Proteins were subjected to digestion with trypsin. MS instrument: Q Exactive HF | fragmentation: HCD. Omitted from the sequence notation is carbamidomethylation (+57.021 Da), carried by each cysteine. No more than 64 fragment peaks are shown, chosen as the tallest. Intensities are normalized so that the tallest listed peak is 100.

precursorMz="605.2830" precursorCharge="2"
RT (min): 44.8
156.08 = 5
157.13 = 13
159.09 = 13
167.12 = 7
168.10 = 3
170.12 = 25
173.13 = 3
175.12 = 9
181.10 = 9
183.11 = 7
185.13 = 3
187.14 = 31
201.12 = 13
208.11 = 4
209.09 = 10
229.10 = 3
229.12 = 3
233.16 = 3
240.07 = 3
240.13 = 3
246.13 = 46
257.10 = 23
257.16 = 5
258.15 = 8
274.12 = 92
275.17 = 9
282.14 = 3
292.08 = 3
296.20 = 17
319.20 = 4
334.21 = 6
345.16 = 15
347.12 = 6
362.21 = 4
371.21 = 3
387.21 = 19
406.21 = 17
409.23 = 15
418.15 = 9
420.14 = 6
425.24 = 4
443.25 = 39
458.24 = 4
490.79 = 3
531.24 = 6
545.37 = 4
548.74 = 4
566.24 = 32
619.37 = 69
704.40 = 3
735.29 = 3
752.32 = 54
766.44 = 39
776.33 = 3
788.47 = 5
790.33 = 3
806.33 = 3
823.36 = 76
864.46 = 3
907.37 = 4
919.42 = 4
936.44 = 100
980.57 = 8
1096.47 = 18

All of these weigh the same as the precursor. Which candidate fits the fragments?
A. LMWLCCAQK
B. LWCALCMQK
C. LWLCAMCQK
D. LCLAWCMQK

LCLAWCMQK, choice D.

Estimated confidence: confident, 99%
Fragment annotation:
936.44 → y7+
274.12 → b2+
823.36 → y6+
752.32 → y5+
246.13 → a2+
566.24 → y4+
387.21 → b3+
1096.47 → y8+
406.21 → y3+
345.16 → CLA internal
159.09 → imm W
157.13 → LA-CO internal
418.15 → AWC internal
275.17 → y2+
258.15 → y2-NH3+
531.24 → CLAW internal
347.12 → WC internal
420.14 → CMQ internal
257.16 → y2-H2O+
548.74 → y8++
919.42 → y7-NH3+
458.24 → b4+
806.33 → y6-NH3+
185.13 → LA internal
371.21 → LAW internal
735.29 → y5-NH3+
292.08 → CM internal